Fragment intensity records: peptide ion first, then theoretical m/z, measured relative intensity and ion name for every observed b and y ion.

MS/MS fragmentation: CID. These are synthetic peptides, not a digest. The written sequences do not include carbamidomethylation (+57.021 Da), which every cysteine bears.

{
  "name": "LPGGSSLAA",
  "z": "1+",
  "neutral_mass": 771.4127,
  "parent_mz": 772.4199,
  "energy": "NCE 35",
  "peakList": {"268.166": [1, "b3"], "274.176": [1, "y3"], "325.187": [5, "b4"], "361.208": [1, "y4"], "412.219": [10, "b5"], "448.240": [1, "y5"], "499.251": [32, "b6"], "505.262": [3, "y6"], "562.283": [8, "y7"], "612.335": [84, "b7"], "659.336": [53, "y8"], "683.372": [100, "b8"]}
}

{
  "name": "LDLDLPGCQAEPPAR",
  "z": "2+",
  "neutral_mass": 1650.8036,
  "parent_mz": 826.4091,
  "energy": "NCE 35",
  "peakList": {"342.202": [4, "b3"], "343.209": [1, "y3"], "440.262": [65, "y4"], "457.229": [16, "b4"], "493.230": [1, "y9 2+"], "541.756": [6, "y10 2+"], "569.304": [6, "y5"], "570.313": [30, "b5"], "598.298": [11, "y11 2+"], "640.341": [4, "y6"], "655.812": [1, "y12 2+"], "667.366": [4, "b6"], "712.354": [8, "y13 2+"], "724.388": [2, "b7"], "768.400": [6, "y7"], "769.867": [6, "y14 2+"], "884.418": [2, "b8"], "928.431": [2, "y8"], "985.452": [5, "y9"], "1012.477": [3, "b9"], "1082.505": [100, "y10"], "1083.514": [43, "b10"], "1195.589": [5, "y11"], "1212.557": [62, "b11"], "1309.609": [2, "b12"], "1310.616": [3, "y12"], "1406.662": [1, "b13"], "1477.699": [2, "b14"]}
}

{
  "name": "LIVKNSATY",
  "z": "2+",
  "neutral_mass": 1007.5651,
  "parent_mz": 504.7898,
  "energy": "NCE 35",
  "peakList": {"182.081": [19, "y1"], "227.175": [37, "b2"], "283.129": [21, "y2"], "326.244": [6, "b3"], "328.211": [1, "b6 2+"], "342.172": [1, "y6 2+"], "354.166": [2, "y3"], "363.729": [1, "b7 2+"], "391.706": [5, "y7 2+"], "414.253": [10, "b8 2+"], "441.198": [1, "y4"], "448.248": [2, "y8 2+"], "454.339": [2, "b4"], "555.241": [3, "y5"], "568.382": [1, "b5"], "655.414": [3, "b6"], "683.336": [16, "y6"], "726.451": [27, "b7"], "782.404": [100, "y7"], "827.499": [41, "b8"], "895.488": [2, "y8"]}
}

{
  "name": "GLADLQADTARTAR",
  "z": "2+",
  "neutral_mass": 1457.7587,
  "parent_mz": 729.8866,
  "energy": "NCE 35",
  "peakList": {"242.150": [2, "b3"], "246.156": [1, "y2"], "347.204": [4, "y3"], "357.177": [6, "b4"], "395.712": [2, "y7 2+"], "431.230": [1, "y8 2+"], "470.261": [10, "b5"], "495.260": [6, "y9 2+"], "503.305": [4, "y4"], "551.802": [100, "y10 2+"], "556.788": [7, "b11 2+"], "574.342": [4, "y5"], "598.320": [12, "b6"], "607.312": [4, "b12 2+"], "609.315": [6, "y11 2+"], "644.834": [8, "y12 2+"], "669.357": [4, "b7"], "675.390": [54, "y6"], "701.376": [21, "y13 2+"], "784.384": [13, "b8"], "790.417": [3, "y7"], "861.454": [6, "y8"], "885.431": [2, "b9"], "956.468": [2, "b10"], "989.512": [2, "y9"], "1102.596": [1, "y10"], "1112.569": [5, "b11"], "1213.617": [2, "b12"], "1217.623": [1, "y11"], "1284.654": [11, "b13"]}
}

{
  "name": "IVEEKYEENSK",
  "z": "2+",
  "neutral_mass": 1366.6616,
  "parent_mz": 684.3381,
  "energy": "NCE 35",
  "peakList": {"213.160": [12, "b2"], "234.145": [5, "y2"], "303.640": [1, "y5 2+"], "342.202": [9, "b3"], "348.188": [18, "y3"], "385.172": [1, "y6 2+"], "446.227": [1, "b7 2+"], "449.219": [3, "y7 2+"], "471.245": [16, "b4"], "477.230": [21, "y4"], "513.741": [7, "y8 2+"], "578.262": [44, "y9 2+"], "599.340": [9, "b5"], "606.273": [30, "y5"], "611.285": [1, "b10 2+"], "627.796": [58, "y10 2+"], "762.403": [14, "b6"], "769.336": [100, "y6"], "891.446": [15, "b7"], "897.431": [43, "y7"], "1020.488": [18, "b8"], "1026.474": [46, "y8"], "1134.531": [5, "b9"], "1155.516": [63, "y9"], "1221.563": [5, "b10"], "1254.585": [3, "y10"]}
}

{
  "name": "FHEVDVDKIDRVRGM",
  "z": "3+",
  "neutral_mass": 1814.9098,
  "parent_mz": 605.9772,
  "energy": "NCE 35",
  "peakList": {"182.094": [1, "y3 2+"], "207.080": [1, "y2"], "257.126": [2, "b4 2+"], "285.135": [18, "b2"], "309.679": [3, "y5 2+"], "363.181": [1, "y3"], "364.174": [1, "b6 2+"], "367.192": [1, "y6 2+"], "414.177": [7, "b3"], "462.249": [1, "y4"], "487.782": [24, "y8 2+"], "513.246": [8, "b4"], "542.277": [6, "b9 2+"], "545.295": [5, "y9 2+"], "594.830": [38, "y10 2+"], "599.791": [1, "b10 2+"], "618.350": [3, "y5"], "628.273": [3, "b5"], "652.343": [6, "y11 2+"], "701.877": [20, "y12 2+"], "727.341": [3, "b6"], "727.375": [3, "b12 2+"], "733.377": [3, "y6"], "766.398": [100, "y13 2+"], "805.426": [1, "b13 2+"], "833.937": [64, "b14 2+"], "834.928": [19, "y14 2+"], "842.368": [6, "b7"], "846.461": [1, "y7"], "970.463": [1, "b8"], "974.556": [1, "y8"], "1083.547": [1, "b9"], "1089.583": [1, "y9"], "1198.574": [1, "b10"]}
}

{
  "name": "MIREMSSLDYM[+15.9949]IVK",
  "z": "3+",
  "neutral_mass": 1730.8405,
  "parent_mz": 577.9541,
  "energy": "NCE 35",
  "peakList": {"201.120": [2, "b3 2+"], "245.132": [3, "b2"], "246.181": [5, "y2"], "331.162": [4, "b5 2+"], "335.186": [3, "y5 2+"], "359.265": [4, "y3"], "374.678": [4, "b6 2+"], "392.699": [5, "y6 2+"], "401.233": [6, "b3"], "418.194": [7, "b7 2+"], "449.241": [20, "y7 2+"], "474.736": [17, "b8 2+"], "492.757": [13, "y8 2+"], "506.301": [9, "y4"], "530.276": [6, "b4"], "532.249": [32, "b9 2+"], "536.273": [6, "y9 2+"], "601.793": [1, "y10 2+"], "613.781": [4, "b10 2+"], "661.316": [8, "b5"], "666.315": [1, "y11 2+"], "669.364": [27, "y5"], "687.299": [9, "b11 2+"], "744.365": [29, "y12 2+"], "748.348": [14, "b6"], "784.391": [100, "y6"], "793.375": [39, "b13 2+"], "800.907": [13, "y13 2+"], "835.380": [22, "b7"], "897.475": [12, "y7"], "948.464": [5, "b8"], "984.507": [5, "y8"], "1063.491": [2, "b9"], "1071.539": [2, "y9"], "1202.580": [1, "y10"], "1226.554": [1, "b10"], "1373.590": [1, "b11"], "1486.674": [1, "b12"], "1487.723": [1, "y12"]}
}

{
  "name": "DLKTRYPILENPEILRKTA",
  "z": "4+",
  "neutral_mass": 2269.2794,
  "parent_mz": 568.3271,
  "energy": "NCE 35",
  "peakList": {"160.102": [1, "y3 2+"], "179.110": [1, "b3 2+"], "191.103": [4, "y2"], "205.459": [1, "b5 3+"], "229.118": [6, "b2"], "234.494": [1, "y6 3+"], "238.153": [1, "y4 2+"], "277.508": [1, "y7 3+"], "292.164": [1, "b7 3+"], "294.695": [3, "y5 2+"], "307.685": [5, "b5 2+"], "309.859": [1, "y8 3+"], "319.198": [2, "y3"], "351.237": [27, "y6 2+"], "357.213": [4, "b3"], "367.554": [1, "b9 3+"], "389.216": [9, "b6 2+"], "390.887": [1, "y10 3+"], "410.568": [3, "b10 3+"], "415.758": [2, "y7 2+"], "437.743": [10, "b7 2+"], "458.261": [3, "b4"], "464.285": [33, "y8 2+"], "466.277": [3, "y12 3+"], "475.299": [13, "y4"], "494.285": [14, "b8 2+"], "498.628": [12, "y13 3+"], "521.306": [14, "y9 2+"], "523.947": [14, "b13 3+"], "550.827": [44, "b9 2+"], "552.982": [11, "y14 3+"], "561.642": [1, "b14 3+"], "585.828": [9, "y10 2+"], "588.383": [32, "y5"], "599.337": [5, "b15 3+"], "605.016": [8, "y15 3+"], "614.362": [10, "b5"], "615.348": [25, "b10 2+"], "638.698": [38, "y16 3+"], "642.370": [48, "y11 2+"], "651.370": [11, "b16 3+"], "672.370": [100, "b11 2+"], "694.069": [42, "b17 3+"], "698.912": [13, "y12 2+"], "701.467": [51, "y6"], "719.091": [9, "y18 3+"], "720.896": [6, "b12 2+"], "727.751": [10, "b18 3+"], "747.438": [21, "y13 2+"], "777.425": [10, "b6"], "785.417": [46, "b13 2+"], "828.970": [3, "y14 2+"], "830.509": [7, "y7"], "874.478": [3, "b7"], "898.501": [1, "b15 2+"], "927.562": [13, "y8"], "957.544": [1, "y16 2+"], "976.552": [1, "b16 2+"], "987.562": [7, "b8"], "1021.591": [1, "y17 2+"], "1040.599": [1, "b17 2+"], "1041.605": [2, "y9"], "1091.123": [1, "b18 2+"], "1100.646": [1, "b9"], "1170.648": [1, "y10"], "1229.689": [2, "b10"], "1283.732": [1, "y11"], "1343.732": [1, "b11"], "1440.785": [1, "b12"]}
}

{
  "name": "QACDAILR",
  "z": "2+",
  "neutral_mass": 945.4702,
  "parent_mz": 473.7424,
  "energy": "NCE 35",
  "peakList": {"175.119": [30, "y1"], "200.103": [5, "b2"], "288.203": [100, "y2"], "294.179": [1, "y5 2+"], "360.134": [2, "b3"], "374.195": [28, "y6 2+"], "401.287": [45, "y3"], "409.713": [2, "y7 2+"], "546.198": [1, "b5"], "587.351": [32, "y5"], "659.282": [2, "b6"], "747.382": [17, "y6"], "772.366": [2, "b7"], "818.419": [2, "y7"]}
}

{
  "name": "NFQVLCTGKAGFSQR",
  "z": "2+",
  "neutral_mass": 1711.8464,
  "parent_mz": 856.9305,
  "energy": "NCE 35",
  "peakList": {"262.119": [1, "b2"], "303.178": [1, "y2"], "390.177": [16, "b3"], "390.210": [16, "y3"], "397.219": [1, "y7 2+"], "476.254": [1, "y9 2+"], "489.246": [9, "b4"], "537.278": [4, "y4"], "556.269": [3, "y10 2+"], "560.284": [1, "b10 2+"], "594.299": [19, "y5"], "602.330": [5, "b5"], "612.811": [10, "y11 2+"], "662.329": [5, "b12 2+"], "662.346": [5, "y12 2+"], "665.337": [22, "y6"], "726.375": [17, "y13 2+"], "762.360": [3, "b6"], "769.875": [1, "b14 2+"], "793.432": [13, "y7"], "799.909": [5, "y14 2+"], "850.453": [15, "y8"], "863.408": [1, "b7"], "920.429": [1, "b8"], "951.501": [18, "y9"], "1048.524": [3, "b9"], "1111.531": [42, "y10"], "1119.562": [8, "b10"], "1176.583": [2, "b11"], "1224.615": [100, "y11"], "1323.651": [16, "b12"], "1323.684": [16, "y12"], "1410.683": [1, "b13"], "1451.742": [4, "y13"], "1538.742": [2, "b14"]}
}

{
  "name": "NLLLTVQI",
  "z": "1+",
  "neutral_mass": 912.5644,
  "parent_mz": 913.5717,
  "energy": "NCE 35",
  "peakList": {"341.218": [12, "b3"], "359.229": [2, "y3"], "454.302": [8, "b4"], "460.277": [10, "y4"], "555.350": [24, "b5"], "573.361": [24, "y5"], "654.419": [71, "b6"], "686.445": [10, "y6"], "782.477": [100, "b7"], "799.529": [6, "y7"]}
}

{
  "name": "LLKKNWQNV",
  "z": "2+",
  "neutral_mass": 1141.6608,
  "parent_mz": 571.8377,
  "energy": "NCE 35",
  "peakList": {"227.175": [13, "b2"], "232.129": [9, "y2"], "242.186": [5, "b4 2+"], "299.208": [4, "b5 2+"], "355.270": [17, "b3"], "360.188": [12, "y3"], "392.247": [10, "b6 2+"], "394.706": [1, "y6 2+"], "456.277": [15, "b7 2+"], "458.754": [65, "y7 2+"], "483.365": [15, "b4"], "513.298": [100, "b8 2+"], "515.296": [23, "y8 2+"], "546.267": [10, "y4"], "597.408": [6, "b5"], "660.310": [4, "y5"], "783.488": [13, "b6"], "788.405": [29, "y6"], "911.546": [24, "b7"], "916.500": [34, "y7"], "1025.589": [1, "b8"], "1029.584": [2, "y8"]}
}

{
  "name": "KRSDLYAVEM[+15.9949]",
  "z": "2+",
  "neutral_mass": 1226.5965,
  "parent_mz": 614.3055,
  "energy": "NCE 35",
  "peakList": {"285.203": [2, "b2"], "295.096": [16, "y2"], "372.235": [1, "b3"], "382.208": [1, "b6 2+"], "394.164": [11, "y3"], "417.727": [4, "b7 2+"], "465.201": [11, "y4"], "467.261": [15, "b8 2+"], "487.262": [16, "b4"], "531.783": [58, "b9 2+"], "550.258": [1, "y9 2+"], "600.346": [13, "b5"], "628.265": [4, "y5"], "741.349": [9, "y6"], "763.410": [30, "b6"], "834.447": [39, "b7"], "856.376": [1, "y7"], "933.515": [100, "b8"], "943.408": [1, "y8"], "1062.558": [41, "b9"], "1099.509": [3, "y9"]}
}

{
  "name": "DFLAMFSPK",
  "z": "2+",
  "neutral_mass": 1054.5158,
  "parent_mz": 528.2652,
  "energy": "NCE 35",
  "peakList": {"239.637": [1, "y4 2+"], "244.166": [9, "y2"], "263.103": [57, "b2"], "331.198": [51, "y3"], "340.675": [1, "y6 2+"], "376.187": [47, "b3"], "397.217": [9, "y7 2+"], "447.224": [33, "b4"], "470.752": [2, "y8 2+"], "478.266": [32, "y4"], "578.264": [21, "b5"], "609.307": [53, "y5"], "680.344": [100, "y6"], "725.333": [35, "b6"], "793.428": [87, "y7"], "812.365": [14, "b7"], "909.417": [1, "b8"], "940.496": [1, "y8"]}
}